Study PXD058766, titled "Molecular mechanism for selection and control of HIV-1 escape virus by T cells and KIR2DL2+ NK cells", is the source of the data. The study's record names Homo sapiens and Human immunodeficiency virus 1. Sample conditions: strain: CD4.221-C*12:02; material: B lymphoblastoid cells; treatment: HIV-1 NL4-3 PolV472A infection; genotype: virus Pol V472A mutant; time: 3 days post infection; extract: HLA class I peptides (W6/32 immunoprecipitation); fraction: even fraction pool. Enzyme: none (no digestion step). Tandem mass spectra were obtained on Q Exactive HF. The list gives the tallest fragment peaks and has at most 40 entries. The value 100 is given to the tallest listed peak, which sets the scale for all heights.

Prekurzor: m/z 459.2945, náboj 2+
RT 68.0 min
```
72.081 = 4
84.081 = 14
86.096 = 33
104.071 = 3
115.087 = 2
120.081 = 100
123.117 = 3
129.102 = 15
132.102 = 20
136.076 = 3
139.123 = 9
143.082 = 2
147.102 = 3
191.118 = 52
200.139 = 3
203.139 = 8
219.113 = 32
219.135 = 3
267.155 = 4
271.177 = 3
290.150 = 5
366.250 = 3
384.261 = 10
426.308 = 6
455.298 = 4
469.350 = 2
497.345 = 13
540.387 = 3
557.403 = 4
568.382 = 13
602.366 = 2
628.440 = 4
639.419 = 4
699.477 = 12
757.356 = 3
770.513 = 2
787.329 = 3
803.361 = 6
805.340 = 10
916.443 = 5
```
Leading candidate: FAAAKLLAL (0.99)
Modified residues: none
Precursor error: -0.2 ppm
Share of listed intensity explained: 73%
Bond coverage: 7 of 8
Source protein: Large neutral amino acids transporter small subunit 1 (SLC7A5, Q01650)
Protein positions: 200-208
Fragment assignments:
84.08: Imm-K-NH3
86.10: Imm-L/I
115.09: int(AA-CO)
120.08: Imm-F
132.10: y1
143.08: int(AA)
191.12: a2
200.14: int(AK)
203.14: y2
219.11: b2
271.18: int(AAK)
290.15: b3
384.26: int(AAKL)
426.31: int(AKLL)
557.40: y5
602.37: b6
628.44: y6
699.48: y7
770.51: y8